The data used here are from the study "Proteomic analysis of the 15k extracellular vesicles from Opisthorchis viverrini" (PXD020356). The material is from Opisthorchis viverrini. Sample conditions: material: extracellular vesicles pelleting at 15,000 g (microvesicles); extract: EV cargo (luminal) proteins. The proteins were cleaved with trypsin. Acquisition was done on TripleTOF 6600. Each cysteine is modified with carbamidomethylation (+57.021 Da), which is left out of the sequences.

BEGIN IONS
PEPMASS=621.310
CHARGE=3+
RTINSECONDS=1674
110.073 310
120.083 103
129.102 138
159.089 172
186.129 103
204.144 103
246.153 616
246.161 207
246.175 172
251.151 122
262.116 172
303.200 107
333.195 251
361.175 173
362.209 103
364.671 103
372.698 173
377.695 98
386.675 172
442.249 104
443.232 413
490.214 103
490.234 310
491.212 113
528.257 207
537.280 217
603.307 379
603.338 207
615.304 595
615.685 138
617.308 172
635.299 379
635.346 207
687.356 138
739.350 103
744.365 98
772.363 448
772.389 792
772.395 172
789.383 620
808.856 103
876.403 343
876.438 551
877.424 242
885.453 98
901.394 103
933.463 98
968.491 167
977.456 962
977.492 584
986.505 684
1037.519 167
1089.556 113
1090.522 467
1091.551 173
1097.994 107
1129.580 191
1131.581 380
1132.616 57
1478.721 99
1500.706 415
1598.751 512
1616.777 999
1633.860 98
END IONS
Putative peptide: RETFTHLTSWLEDAR (prob. 0.99)
PTMs: none; Formula: C82H124N24O26; Intensity explained: 51%; Bonds covered: 7 of 14; Precursor neutral mass: 1860.908 Da
Fragment matches:
  1616.777 b13
  977.456 y8
  986.505 b8
  789.383 y6
  246.153 y2
  615.304 parent-H2O+++
  876.438 y7
  1598.751 b13-H2O
  772.363 b6
  443.232 b7++
  603.307 y5
  110.073 H immonium
  490.234 y4
  537.280 b9++
  528.257 b9-H2O++
  159.089 W immonium
  617.308 b5-H2O
  968.491 b8-H2O
  251.151 int HL
  120.083 F immonium
  885.453 b7